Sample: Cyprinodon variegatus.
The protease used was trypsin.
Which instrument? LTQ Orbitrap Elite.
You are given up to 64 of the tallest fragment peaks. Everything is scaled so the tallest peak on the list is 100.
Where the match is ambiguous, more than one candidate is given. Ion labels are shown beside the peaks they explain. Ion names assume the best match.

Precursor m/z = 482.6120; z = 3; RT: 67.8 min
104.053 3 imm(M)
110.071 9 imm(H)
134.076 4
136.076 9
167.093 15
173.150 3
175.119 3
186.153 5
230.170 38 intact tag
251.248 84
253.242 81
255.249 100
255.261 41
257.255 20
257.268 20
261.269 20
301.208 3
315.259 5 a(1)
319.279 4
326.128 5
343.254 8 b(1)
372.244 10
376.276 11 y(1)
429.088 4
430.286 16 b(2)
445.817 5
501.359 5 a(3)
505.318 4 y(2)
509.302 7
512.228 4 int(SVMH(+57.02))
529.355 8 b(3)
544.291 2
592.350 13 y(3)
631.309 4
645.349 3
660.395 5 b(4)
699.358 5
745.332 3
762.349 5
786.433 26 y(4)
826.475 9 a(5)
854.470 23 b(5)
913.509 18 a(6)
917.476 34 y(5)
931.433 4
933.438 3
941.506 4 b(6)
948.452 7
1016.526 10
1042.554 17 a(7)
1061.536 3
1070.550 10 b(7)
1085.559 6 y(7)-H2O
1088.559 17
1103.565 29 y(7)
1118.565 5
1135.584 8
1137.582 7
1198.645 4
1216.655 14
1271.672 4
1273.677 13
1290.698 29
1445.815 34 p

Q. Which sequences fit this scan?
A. (+229.16)-LSVMH(+57.02)SEK(+229.16) (prob. 90%)

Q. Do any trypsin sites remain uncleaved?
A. None were missed.